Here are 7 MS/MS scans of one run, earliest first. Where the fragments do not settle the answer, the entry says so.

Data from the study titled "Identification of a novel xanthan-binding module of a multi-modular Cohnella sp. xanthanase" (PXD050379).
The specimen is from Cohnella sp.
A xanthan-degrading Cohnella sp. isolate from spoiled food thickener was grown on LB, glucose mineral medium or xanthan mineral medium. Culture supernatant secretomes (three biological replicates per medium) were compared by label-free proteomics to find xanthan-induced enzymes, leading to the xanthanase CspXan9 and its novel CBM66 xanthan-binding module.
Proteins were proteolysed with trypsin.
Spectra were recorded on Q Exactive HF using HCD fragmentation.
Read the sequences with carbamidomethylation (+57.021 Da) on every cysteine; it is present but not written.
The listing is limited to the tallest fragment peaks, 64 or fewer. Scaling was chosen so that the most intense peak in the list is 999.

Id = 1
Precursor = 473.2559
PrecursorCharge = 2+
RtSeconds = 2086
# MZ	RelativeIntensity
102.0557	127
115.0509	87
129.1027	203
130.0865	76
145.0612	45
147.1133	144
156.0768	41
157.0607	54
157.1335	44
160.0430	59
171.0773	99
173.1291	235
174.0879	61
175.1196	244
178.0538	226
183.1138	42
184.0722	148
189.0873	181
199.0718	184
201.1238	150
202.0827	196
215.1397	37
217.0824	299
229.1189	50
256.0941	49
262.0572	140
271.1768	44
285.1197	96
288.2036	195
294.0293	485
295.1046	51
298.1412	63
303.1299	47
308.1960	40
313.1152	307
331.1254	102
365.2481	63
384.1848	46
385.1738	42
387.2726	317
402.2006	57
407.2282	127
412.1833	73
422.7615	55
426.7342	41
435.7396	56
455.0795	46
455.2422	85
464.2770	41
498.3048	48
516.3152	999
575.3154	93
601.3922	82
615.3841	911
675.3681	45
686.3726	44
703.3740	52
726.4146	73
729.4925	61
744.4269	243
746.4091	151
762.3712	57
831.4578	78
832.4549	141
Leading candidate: GGSEVEVIR
ID confidence: 65%
Close rivals: GGSEVEVLR (30%)
Neutral mass: 944.497 Da
Matched peaks for the leading candidate:
y1: 175.1196
y2: 288.2036
y3: 387.2726
y4: 516.3152
y5: 615.3841
y5++: 308.1960
y6: 744.4269
y7: 831.4578
b2: 115.0509
b3: 202.0827
b4: 331.1254
y2-NH3: 271.1768
y4-H2O: 498.3048
y6-H2O: 726.4146
y7-H2O++: 407.2282
y8-H2O++: 435.7396
b3-H2O: 184.0722
b4-H2O: 313.1152
b5-H2O: 412.1833
a3: 174.0879
a4: 303.1299
int GS: 145.0612
int SE-CO: 189.0873
int SE-H2O: 199.0718
int EV-CO: 201.1238
int SE: 217.0824
int EV: 229.1189
immonium E: 102.0557

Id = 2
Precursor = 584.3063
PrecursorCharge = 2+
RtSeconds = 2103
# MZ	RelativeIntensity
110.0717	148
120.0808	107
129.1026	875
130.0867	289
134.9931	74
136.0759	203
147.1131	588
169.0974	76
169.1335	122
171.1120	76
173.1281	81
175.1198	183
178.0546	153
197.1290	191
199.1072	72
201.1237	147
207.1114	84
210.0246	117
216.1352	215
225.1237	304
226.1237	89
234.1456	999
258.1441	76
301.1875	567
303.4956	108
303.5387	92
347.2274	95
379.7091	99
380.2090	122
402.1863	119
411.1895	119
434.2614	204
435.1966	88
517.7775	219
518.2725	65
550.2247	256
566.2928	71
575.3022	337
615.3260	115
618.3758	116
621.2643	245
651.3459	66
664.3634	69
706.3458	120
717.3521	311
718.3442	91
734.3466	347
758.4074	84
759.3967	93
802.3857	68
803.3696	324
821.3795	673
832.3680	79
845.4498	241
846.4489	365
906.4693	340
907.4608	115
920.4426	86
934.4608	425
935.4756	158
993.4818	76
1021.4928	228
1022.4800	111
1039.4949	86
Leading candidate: RYDDAISISK
ID confidence: 99%
Modified residues: none
Neutral mass: 1166.598 Da
Matched peaks:
y1: 147.1131
y2: 234.1456
y3: 347.2274
y4: 434.2614
y6: 618.3758
b3: 435.1966
b4: 550.2247
b5: 621.2643
b6: 734.3466
b7: 821.3795
b7++: 411.1895
b8: 934.4608
b9: 1021.4928
y1-H2O: 129.1026
y1-NH3: 130.0867
y2-H2O: 216.1352
y9-H2O: 993.4818
b7-H2O: 803.3696
b7-H2O++: 402.1863
a6: 706.3458
a8: 906.4693
p-H2O++: 575.3022
int IS-CO: 173.1281
int IS: 201.1237
immonium Y: 136.0759

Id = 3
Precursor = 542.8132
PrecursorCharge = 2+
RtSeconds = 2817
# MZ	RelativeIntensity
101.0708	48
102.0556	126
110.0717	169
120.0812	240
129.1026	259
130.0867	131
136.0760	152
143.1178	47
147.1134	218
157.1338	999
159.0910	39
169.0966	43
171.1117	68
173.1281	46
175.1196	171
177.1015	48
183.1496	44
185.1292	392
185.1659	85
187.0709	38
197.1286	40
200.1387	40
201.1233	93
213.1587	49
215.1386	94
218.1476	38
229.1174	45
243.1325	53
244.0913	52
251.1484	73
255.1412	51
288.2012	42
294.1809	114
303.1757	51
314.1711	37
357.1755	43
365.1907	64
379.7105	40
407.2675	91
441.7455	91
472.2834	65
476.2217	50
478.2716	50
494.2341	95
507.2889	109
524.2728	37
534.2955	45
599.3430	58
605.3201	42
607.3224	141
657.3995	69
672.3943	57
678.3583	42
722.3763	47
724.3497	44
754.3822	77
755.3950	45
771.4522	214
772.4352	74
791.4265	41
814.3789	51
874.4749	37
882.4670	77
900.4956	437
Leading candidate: ALENIHLFK
ID confidence: 99%
Modified residues: none
Neutral mass: 1083.612 Da
Matched peaks:
y1: 147.1134
y2: 294.1809
y3: 407.2675
y5: 657.3995
y6: 771.4522
y7: 900.4956
y8++: 507.2889
b2: 185.1292
b3: 314.1711
b6: 678.3583
y1-H2O: 129.1026
y1-NH3: 130.0867
y7-H2O++: 441.7455
b5-NH3: 524.2728
a2: 157.1338
p-NH3++: 534.2955
int LE-CO: 215.1386
int LE: 243.1325
int EN: 244.0913
int IH: 251.1484
int LEN: 357.1755
int NIH: 365.1907
int ENIH: 494.2341
immonium E: 102.0556
immonium H: 110.0717
immonium F: 120.0812

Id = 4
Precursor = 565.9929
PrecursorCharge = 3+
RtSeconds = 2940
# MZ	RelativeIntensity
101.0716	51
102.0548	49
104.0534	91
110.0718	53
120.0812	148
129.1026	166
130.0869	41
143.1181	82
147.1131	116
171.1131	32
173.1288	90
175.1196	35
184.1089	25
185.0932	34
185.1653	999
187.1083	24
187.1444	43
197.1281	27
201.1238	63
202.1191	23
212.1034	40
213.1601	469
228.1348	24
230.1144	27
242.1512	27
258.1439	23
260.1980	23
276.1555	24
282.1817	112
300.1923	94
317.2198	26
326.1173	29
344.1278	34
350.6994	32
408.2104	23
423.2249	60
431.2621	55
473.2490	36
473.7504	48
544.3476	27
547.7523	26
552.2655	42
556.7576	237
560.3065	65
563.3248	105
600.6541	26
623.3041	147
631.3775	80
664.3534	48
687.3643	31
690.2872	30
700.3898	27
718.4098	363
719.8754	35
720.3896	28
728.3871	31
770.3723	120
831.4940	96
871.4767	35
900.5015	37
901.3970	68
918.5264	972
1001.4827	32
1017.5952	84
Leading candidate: KIQVLLADDHQLFR
ID confidence: 90%
Modified residues: none
Neutral mass: 1694.957 Da
Matched peaks:
y1: 175.1196
y4: 563.3248
y5: 700.3898
y5++: 350.6994
y6++: 408.2104
y8: 1001.4827
immonium Q: 101.0716
immonium H: 110.0718
immonium F: 120.0812
Probably co-isolated: QTMFAEFEK [z=2] - y1 147.1131, b2 230.1144, y2 276.1555, y3 423.2249, y4 552.2655, y5 623.3041, y6 770.3723

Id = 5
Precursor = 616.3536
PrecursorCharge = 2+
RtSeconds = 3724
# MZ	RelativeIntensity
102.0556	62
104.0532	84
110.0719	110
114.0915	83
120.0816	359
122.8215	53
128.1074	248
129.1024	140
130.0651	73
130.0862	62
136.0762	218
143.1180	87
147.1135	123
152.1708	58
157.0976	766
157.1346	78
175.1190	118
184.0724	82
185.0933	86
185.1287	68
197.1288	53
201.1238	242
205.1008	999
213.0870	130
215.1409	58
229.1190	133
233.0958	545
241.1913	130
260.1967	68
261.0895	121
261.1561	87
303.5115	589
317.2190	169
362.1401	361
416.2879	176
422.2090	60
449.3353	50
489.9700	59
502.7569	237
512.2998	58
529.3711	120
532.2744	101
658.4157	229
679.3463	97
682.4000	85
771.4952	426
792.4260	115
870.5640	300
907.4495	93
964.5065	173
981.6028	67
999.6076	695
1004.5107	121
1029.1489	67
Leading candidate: TMEVLELVGLK
ID confidence: 99%
Modified residues: none
Neutral mass: 1230.693 Da
Matched peaks:
y1: 147.1135
y2: 260.1967
y3: 317.2190
y4: 416.2879
y5: 529.3711
y6: 658.4157
y7: 771.4952
y8: 870.5640
y9: 999.6076
b2: 233.0958
b3: 362.1401
y1-H2O: 129.1024
y1-NH3: 130.0862
y9-H2O: 981.6028
a2: 205.1008
int VG: 157.0976
int EV-CO: 201.1238
int EV: 229.1190
int ME: 261.0895
immonium E: 102.0556
immonium M: 104.0532

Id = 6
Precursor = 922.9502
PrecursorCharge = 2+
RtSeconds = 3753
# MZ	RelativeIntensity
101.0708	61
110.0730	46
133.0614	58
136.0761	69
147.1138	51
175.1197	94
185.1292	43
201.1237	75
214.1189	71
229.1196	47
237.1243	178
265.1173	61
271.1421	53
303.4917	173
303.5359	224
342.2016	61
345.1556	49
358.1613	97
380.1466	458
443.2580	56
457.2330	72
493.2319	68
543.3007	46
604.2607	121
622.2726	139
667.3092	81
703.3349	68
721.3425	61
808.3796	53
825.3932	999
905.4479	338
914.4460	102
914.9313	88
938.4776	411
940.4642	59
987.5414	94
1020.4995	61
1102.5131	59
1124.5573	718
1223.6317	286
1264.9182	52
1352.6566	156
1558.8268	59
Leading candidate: TYDLEVWLPSMATYR
ID confidence: 99%
Modified residues: none
Neutral mass: 1843.886 Da
Matched peaks:
y1: 175.1197
y7: 825.3932
y8: 938.4776
y9: 1124.5573
y10: 1223.6317
y11: 1352.6566
b2: 265.1173
b3: 380.1466
b4: 493.2319
b5: 622.2726
b6: 721.3425
b8: 1020.4995
y7-NH3: 808.3796
b5-H2O: 604.2607
b6-H2O: 703.3349
a2: 237.1243
p-NH3++: 914.4460
int DL-CO: 201.1237
int DL: 229.1196
int LEV: 342.2016
int DLE: 358.1613
int DLEV: 457.2330
immonium Y: 136.0761

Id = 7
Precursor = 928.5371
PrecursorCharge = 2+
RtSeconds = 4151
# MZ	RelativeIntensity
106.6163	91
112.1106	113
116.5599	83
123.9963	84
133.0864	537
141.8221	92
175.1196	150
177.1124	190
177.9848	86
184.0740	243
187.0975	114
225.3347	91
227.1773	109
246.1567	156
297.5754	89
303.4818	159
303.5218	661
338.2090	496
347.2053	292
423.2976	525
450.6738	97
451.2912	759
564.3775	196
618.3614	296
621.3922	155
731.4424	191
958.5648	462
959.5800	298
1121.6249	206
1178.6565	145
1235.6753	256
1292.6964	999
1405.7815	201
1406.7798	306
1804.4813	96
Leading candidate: (pyro)-QILILGGGYGGLLSALTAR
ID confidence: 99%
Modified residues: cyclisation to pyroglutamate on the N-terminus
Neutral mass: 1855.060 Da
Matched peaks:
y1: 175.1196
y2: 246.1567
y3: 347.2053
y6: 618.3614
y7: 731.4424
y10: 958.5648
y11: 1121.6249
y12: 1178.6565
y13: 1235.6753
y14: 1292.6964
y15: 1405.7815
b3: 338.2090
b4: 451.2912
b5: 564.3775
b6: 621.3922
a4: 423.2976
int IL: 227.1773
y15 iso1: 1406.7798